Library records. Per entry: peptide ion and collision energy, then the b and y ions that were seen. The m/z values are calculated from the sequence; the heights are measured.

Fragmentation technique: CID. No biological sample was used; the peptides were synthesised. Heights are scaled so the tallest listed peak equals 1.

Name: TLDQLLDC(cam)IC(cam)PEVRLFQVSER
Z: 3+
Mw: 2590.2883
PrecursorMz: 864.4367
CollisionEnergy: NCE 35
MZ: [330.17,439.74,458.22,517.79,567.32,571.31,618.32,631.85,680.37,684.39,760.39,765.39,799.42,816.93,896.95,913.96,954.46,959.45,987.49,1011.00,1067.54,1072.53,1101.06,1131.57,1189.09,1232.56]
rel_int: [0.020,0.010,0.020,0.030,0.040,0.080,0.010,0.010,0.440,0.060,0.480,0.020,0.060,0.170,0.350,0.010,0.910,0.030,0.020,1.000,0.310,0.060,0.010,0.090,0.410,0.060]
assignment: ["b3","y7++","b4","y8++","y9++","b5","y5","y10++","y11++","b6","y12++","y6","b7","y13++","y14++","b15++","y15++","b8","b16++","y16++","y17++","b9","b18++","y18++","y19++","b10"]

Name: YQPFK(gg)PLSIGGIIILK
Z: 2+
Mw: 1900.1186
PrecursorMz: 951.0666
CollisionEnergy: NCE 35
MZ: [292.13,373.28,486.36,536.25,683.45,713.49,756.98,778.39,805.51,821.47,826.58,913.61,988.53,1026.69,1075.56,1123.74,1188.64,1365.88,1415.77,1512.95,1610.00]
rel_int: [0.020,0.020,0.030,0.010,0.090,0.070,0.010,0.150,1.000,0.010,0.030,0.050,0.010,0.010,0.010,0.660,0.030,0.050,0.010,0.010,0.090]
assignment: ["b2","y3","y4","b4","y12++","y7","y13++","b5","y14++","b14++","y8","y9","b7","y10","b8","y11","b9","y12","b12","y13","y14"]

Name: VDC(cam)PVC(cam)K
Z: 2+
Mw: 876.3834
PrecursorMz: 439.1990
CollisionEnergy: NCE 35
MZ: [147.11,215.10,307.14,332.15,375.13,389.66,406.21,472.19,503.26,571.25,663.30,731.29,778.32]
rel_int: [0.070,0.400,0.140,0.730,0.500,0.080,0.070,0.020,0.810,0.060,1.000,0.090,0.290]
assignment: ["y1","b2","y2","y5++","b3","y6++","y3","b4","y4","b5","y5","b6","y6"]